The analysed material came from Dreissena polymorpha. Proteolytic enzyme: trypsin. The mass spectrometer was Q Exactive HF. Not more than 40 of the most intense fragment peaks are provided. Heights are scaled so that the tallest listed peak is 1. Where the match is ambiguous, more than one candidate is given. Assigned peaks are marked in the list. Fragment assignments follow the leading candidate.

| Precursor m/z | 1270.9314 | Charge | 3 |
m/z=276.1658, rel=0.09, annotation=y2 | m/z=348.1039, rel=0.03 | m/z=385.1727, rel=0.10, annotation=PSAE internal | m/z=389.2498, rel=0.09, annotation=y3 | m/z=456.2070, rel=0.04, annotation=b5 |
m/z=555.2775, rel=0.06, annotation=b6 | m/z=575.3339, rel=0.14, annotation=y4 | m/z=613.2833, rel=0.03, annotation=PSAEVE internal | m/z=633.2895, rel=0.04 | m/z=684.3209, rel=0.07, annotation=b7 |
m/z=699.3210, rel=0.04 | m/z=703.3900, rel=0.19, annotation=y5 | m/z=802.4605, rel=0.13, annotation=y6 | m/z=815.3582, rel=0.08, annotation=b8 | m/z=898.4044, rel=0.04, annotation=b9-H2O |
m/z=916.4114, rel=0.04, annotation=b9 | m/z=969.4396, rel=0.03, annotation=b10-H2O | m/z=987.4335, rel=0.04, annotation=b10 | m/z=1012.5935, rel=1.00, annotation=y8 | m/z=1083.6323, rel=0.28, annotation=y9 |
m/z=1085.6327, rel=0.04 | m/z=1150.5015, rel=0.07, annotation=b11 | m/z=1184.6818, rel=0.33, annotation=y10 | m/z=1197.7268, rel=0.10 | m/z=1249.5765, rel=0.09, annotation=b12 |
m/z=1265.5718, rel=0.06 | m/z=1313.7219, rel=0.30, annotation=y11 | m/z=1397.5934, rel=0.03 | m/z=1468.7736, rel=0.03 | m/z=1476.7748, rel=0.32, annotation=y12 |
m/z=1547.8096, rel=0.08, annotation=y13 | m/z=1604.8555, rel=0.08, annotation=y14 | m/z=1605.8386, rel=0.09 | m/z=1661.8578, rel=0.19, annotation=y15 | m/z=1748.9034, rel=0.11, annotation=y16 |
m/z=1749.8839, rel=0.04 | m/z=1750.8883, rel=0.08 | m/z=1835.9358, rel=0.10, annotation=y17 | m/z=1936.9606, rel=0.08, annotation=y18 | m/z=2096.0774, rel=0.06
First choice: APSAEVEMTAYVMM(+15.99)SM(+15.99)LTSSGGAYETAPIVQWLTR
Probability correct: 0.35
Not ruled out: APSAEVEMTAYVM(+15.99)M(+15.99)SMLTSSGGAYETAPIVQWLTR 0.35; APSAEVEMTAYVM(+15.99)MSM(+15.99)LTSSGGAYETAPIVQWLTR 0.30
The site of the modification is ambiguous.
Neutral mass: 3809.772 Da